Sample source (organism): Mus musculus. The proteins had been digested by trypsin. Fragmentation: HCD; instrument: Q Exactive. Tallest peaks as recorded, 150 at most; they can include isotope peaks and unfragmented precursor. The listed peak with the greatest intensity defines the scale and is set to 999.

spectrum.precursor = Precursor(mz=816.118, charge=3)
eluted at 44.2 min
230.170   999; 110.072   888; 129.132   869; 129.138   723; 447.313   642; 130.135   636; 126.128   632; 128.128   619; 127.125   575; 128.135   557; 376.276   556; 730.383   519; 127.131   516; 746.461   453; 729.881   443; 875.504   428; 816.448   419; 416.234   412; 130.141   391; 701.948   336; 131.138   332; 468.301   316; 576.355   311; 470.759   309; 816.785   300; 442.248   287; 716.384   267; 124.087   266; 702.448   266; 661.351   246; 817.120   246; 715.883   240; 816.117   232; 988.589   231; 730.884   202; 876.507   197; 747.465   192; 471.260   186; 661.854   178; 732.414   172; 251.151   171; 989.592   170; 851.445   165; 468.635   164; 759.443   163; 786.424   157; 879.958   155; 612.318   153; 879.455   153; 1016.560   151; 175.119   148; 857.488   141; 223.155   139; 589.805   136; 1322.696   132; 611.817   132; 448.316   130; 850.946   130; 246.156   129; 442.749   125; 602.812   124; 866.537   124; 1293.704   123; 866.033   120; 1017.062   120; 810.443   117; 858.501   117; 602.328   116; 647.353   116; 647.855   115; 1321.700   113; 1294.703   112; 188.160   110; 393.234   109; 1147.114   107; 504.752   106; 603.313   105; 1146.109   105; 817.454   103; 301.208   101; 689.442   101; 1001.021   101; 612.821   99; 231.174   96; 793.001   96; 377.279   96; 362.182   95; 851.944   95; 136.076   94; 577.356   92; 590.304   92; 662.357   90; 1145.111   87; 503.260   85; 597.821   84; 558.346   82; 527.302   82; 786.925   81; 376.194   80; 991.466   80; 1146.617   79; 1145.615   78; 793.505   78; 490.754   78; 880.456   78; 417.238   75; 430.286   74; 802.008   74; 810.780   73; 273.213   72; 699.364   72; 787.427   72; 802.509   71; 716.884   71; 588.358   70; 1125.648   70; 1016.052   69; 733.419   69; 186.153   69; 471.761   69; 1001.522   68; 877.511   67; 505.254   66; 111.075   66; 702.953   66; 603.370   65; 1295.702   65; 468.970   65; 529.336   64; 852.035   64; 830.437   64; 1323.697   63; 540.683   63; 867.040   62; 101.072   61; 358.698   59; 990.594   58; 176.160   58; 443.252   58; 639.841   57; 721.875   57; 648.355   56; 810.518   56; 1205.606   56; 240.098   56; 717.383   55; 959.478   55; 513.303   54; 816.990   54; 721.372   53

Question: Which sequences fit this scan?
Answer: (tmt)-ADSGRYELTVHLEGLEAK(tmt)
Confidence in the match: 0.99
Other contenders: none close

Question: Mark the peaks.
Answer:
y1 376.276
y2 447.313
y3 576.355
y4 689.442
y5 746.461
y6 875.504
y7 988.589
y8 1125.648
y16^2 1016.052
b1 301.208
b2 416.234
b5 716.384
b5^2 358.698
b6 879.455
b7^2 504.752
b9^2 611.817
b10 1321.700
b10^2 661.351
b11^2 729.881
b12^2 786.424
b13^2 850.946
y2-NH3 430.286
y3-H2O 558.346
y6-H2O 857.488
b5-NH3 699.364
b7-NH3 991.466
b9-NH3 1205.606
b9-H2O^2 602.812
b11-NH3^2 721.372
a1 273.213
a10 1293.704
precursor-NH3^3 810.443
precursor^3 816.117
int HL-CO 223.155
int HL 251.151
int ELTV 443.252
imm H 110.072
imm Y 136.076
tag ion 230.170
reporter 126.128
reporter 127.125
reporter 127.131
reporter 128.128
reporter 128.135
reporter 129.132
reporter 129.138
reporter 130.135
reporter 130.141
reporter 131.138
imm H 13C 111.075
tag ion 13C 231.174
y1 13C 377.279
b2 13C 417.238
y2 13C 448.316
b7^2 13C 505.254
y3 13C 577.356
b9-H2O^2 13C 603.313
b9^2 13C 612.318
b9^2 13C2 612.821
b10^2 13C 661.854
b10^2 13C2 662.357
b5 13C 717.383
b11-NH3^2 13C 721.875
b11^2 13C 730.383
b11^2 13C2 730.884
y5 13C 747.465
b12^2 13C 786.925
b12^2 13C2 787.427
precursor-NH3^3 13C 810.780
precursor^3 13C 816.448
precursor^3 13C2 816.785
precursor^3 13C3 817.120
b13^2 13C 851.445
b13^2 13C2 851.944
y6 13C 876.507
y6 13C2 877.511
b6 13C 880.456
y7 13C 989.592
y7 13C2 990.594
y16^2 13C 1016.560
y16^2 13C2 1017.062
a10 13C 1294.703
a10 13C2 1295.702
b10 13C 1322.696
b10 13C2 1323.697

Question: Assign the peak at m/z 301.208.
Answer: The peak at m/z 301.208 belongs to b1, i.e. the first residue (A), charge 1+.

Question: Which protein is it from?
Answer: Myosin-binding protein H (Mybph, P70402), residues 245 to 262.